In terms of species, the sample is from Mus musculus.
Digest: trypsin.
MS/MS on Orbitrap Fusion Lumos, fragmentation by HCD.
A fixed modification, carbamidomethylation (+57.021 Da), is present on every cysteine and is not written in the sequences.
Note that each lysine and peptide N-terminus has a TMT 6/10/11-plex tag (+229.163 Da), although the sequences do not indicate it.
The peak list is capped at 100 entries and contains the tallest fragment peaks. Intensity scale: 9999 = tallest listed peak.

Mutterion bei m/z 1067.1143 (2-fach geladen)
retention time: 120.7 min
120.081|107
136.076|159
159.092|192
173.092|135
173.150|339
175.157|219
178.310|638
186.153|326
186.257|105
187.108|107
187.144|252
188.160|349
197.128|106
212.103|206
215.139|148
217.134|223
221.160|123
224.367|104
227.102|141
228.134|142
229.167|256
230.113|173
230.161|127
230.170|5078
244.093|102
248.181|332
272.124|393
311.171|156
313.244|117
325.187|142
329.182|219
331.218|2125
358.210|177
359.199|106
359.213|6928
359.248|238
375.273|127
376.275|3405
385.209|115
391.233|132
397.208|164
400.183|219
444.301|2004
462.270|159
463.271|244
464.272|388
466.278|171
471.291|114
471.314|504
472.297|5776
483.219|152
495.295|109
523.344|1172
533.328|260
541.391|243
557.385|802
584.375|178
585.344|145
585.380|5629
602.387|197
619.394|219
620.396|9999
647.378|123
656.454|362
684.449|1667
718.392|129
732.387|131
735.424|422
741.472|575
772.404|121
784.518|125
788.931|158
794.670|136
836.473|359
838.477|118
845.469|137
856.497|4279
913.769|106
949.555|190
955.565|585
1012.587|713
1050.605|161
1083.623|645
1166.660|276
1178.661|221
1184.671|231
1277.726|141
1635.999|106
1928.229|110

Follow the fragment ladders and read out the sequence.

For precursor m/z 1067.1143 and charge 2+: neutral mass 2132.214 Da.

From the C-terminus, the y series, with water plus one proton (19.018) as its origin:
y1 376.275: +357.257 = K(+229.16)
y2 523.344: +147.069 = F
y3 620.396: +97.052 = P
y4 735.424: +115.028 = D
y5 836.473: +101.049 = T
y6 949.555: +113.082 = L/I
y7 1050.605: +101.050 = T
y 1178.661: +128.056 = a gap that may be Q, or A + G (this step gives no order)
y 1277.726: +99.065 = V
Taking the last y ion from MH+ leaves 855.50 = residues left unassigned

The b ions, taken from the N-terminus, build up from a proton (1.007):
b1 359.213: +358.206 = E with the terminal +229.16
b2 472.297: +113.084 = L/I
b3 585.380: +113.083 = L/I
b4 684.449: +99.069 = V
b5 741.472: +57.023 = G
b6 856.497: +115.025 = D
b7 955.565: +99.068 = V
b8 1012.587: +57.022 = G
b9 1083.623: +71.036 = A
b10 1184.671: +101.048 = T

Answer: the peptide is EILVGDVGATITDPFK, with calculated mass 2132.213 Da. The ladders do not distinguish L from I.

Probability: 99%
Fragment annotation: {"y1": 376.275, "y2": 523.344, "y3": 620.396, "y4": 735.424, "y5": 836.473, "y6": 949.555, "y7": 1050.605, "y9": 1178.661, "y10": 1277.726, "b1": 359.213, "b2": 472.297, "b3": 585.380, "b4": 684.449, "b5": 741.472, "b6": 856.497, "b7": 955.565, "b8": 1012.587, "b9": 1083.623, "b10": 1184.671, "y1-NH3": 359.248, "y3-H2O": 602.387, "y4-NH3": 718.392, "b10-H2O": 1166.660, "a1": 331.218, "a2": 444.301, "a3": 557.385, "a4": 656.454, "int AT": 173.092, "int TI-CO": 187.144, "int TI-H2O": 197.128, "int GAT-H2O": 212.103, "int TI": 215.139, "int VGA": 228.134, "int GAT": 230.113, "int VGD": 272.124, "int VGAT": 329.182, "int LVGD": 385.209, "Imm-F": 120.081, "tag ion": 230.170}